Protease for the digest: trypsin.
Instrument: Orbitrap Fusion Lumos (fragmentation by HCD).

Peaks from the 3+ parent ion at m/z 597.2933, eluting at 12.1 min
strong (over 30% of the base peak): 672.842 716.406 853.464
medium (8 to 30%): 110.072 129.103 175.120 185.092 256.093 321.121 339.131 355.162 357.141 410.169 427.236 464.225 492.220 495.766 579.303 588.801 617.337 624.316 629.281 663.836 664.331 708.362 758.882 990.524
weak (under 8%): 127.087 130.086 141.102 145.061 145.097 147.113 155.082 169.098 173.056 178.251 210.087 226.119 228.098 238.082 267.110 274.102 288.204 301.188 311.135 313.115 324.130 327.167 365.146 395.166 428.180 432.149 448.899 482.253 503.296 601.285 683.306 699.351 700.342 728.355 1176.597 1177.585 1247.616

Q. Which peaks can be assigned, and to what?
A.
y1 +R: 175.120
y4 +QTV: 503.296
y5 +N: 617.337
y6 +V: 716.406
y7 +H: 853.464
y7^2: 427.236
y8 +H: 990.524
y8^2: 495.766
y10 +GE: 1176.597
y10^2: 588.801
y11 +A: 1247.616
y11^2: 624.316
y12^2 +P: 672.842
y13^2 +A: 708.362
y14^2 +T: 758.882
b2 +N(+0.98)G: 173.056
b3 +T: 274.102
y12-H2O^2: 663.836
y12-NH3^2: 664.331
y13-H2O^2: 699.351
b3-H2O: 256.093
b4-H2O: 357.141
b5-H2O: 428.180
a2: 145.061
internal-AP-CO: 141.102
internal-AP: 169.098
internal-PAG: 226.119
internal-EH: 267.110
internal-GEH: 324.130
internal-PAGE: 355.162
internal-AGEH: 395.166
internal-PAGEH: 492.220
internal-PAGEHH: 629.281
H immonium: 110.072

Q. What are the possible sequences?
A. N(+0.98)GTTAPAGEHHVNQTVR (0.98)

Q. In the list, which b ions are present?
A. b2 and b3.

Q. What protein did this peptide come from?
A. Chemotaxis protein CheA (Moth_0742, Q2RKH9), residues 273 to 289; it is shared, with other genes numbering 1.

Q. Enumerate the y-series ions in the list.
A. y1, y4, y5, y6, y7, y8, y10, y11, y12, y13 and y14.